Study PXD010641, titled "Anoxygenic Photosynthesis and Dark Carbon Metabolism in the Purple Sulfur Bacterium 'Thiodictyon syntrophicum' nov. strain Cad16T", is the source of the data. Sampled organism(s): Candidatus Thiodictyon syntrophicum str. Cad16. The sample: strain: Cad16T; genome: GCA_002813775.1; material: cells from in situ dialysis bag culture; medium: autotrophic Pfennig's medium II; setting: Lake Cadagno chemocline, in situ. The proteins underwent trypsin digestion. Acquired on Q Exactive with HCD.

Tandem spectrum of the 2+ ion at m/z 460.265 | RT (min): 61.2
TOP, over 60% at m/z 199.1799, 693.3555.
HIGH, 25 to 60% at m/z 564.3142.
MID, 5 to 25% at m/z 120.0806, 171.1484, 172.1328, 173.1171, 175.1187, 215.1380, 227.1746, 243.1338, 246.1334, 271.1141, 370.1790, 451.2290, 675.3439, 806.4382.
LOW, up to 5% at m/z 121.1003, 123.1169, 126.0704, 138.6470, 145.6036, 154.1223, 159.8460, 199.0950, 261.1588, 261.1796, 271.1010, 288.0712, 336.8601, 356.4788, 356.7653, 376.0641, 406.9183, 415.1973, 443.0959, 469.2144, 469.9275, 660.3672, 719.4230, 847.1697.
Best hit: LIEIFER [almost certain]
Molecular formula: C43H70N10O12
Explained intensity: 70%
Bonds covered: 5 of 6
Protein match: RNA polymerase sigma factor RpoD (rpoD, A0A2K8UC41)
Protein's organism: Candidatus Thiodictyon
Observed mass: 918.515 Da
Peak annotations: 175.1187 y1, 451.2290 y3, 564.3142 y4, 693.3555 y5, 806.4382 y6, 227.1746 b2, 675.3439 y5-H2O, 199.1799 a2, 215.1380 int. IE-CO, 243.1338 int. IE, 261.1588 int. IF, 120.0806 imm(F)